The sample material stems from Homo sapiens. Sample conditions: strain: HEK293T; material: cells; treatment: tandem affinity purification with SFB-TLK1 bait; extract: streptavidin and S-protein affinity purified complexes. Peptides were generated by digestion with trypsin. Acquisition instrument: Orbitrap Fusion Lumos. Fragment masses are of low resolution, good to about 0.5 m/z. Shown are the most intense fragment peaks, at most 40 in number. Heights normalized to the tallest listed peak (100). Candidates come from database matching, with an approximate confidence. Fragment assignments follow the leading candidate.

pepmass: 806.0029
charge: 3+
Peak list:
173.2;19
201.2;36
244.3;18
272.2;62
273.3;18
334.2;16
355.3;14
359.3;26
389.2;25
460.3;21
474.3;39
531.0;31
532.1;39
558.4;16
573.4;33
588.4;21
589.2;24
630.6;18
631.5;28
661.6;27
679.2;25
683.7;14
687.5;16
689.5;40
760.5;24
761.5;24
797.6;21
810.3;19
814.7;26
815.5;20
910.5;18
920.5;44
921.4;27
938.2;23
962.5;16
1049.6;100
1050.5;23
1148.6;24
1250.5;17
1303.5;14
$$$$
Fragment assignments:
* 334.2 = b3
* 389.2 = y3
* 460.3 = y4
* 532.1 = b5-H2O
* 588.4 = y5
* 679.2 = b6
* 689.5 = y6
* 760.5 = y7
* 810.3 = b7
* 920.5 = y8
* 921.4 = y8 isotope
* 1049.6 = y9
* 1050.5 = y9 isotope
* 1148.6 = y10
* 1250.5 = b11-H2O
Top candidate: ADM[Oxidation]SEEMQQDSVEC[Carbamidomethyl]ATQALEK
Chance of being right: 0.99
Other contenders: -
Chemical formula: C94H154N26O42S3
Monoisotopic mass: 2414.9876 Da
Source protein: Dynein light chain 1, cytoplasmic (DYNLL1, P63167)
Neutral mass: 2414.987 Da
Specificity: one end was not made by the enzyme
Order taken from the database: A1-M3, S4-E6, Q8-S11, L19-K21